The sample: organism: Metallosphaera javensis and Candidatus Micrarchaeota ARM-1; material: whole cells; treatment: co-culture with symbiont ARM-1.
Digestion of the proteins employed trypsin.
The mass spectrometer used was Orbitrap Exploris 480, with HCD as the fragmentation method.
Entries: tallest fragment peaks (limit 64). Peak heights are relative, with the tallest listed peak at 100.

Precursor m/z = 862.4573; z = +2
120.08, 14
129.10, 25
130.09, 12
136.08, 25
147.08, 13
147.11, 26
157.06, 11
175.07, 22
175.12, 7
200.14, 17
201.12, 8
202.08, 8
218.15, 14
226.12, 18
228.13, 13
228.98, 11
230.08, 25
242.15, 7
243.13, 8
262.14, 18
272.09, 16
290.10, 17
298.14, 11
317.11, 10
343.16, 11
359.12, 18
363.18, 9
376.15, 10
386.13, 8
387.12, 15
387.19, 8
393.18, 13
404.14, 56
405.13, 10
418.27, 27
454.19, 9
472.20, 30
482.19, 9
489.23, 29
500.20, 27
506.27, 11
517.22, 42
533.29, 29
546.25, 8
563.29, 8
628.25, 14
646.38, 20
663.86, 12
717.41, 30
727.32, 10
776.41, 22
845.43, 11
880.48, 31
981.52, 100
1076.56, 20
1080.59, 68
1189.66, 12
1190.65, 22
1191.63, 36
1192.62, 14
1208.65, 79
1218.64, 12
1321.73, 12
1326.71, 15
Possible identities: {"ATPQHLSQLLELMDK": 0.99}
Modified residues: none
Formula: C75H126N20O24S
Measured neutral mass: 1722.900 Da
Order not fixed by the main ion series: A1-T2, P3-Q4, S7-E11
Assigned peaks: 147.11 (y1); 262.14 (y2); 393.18 (y3); 506.27 (y4); 1076.56 (y9); 1189.66 (y10); 1326.71 (y11); 663.86 (y11^2+); 776.41 (y13^2+); 1218.64 (b11); 129.10 (y1-H2O); 130.09 (y1-NH3); 845.43 (b8-H2O); 242.15 (a3); 1190.65 (a11)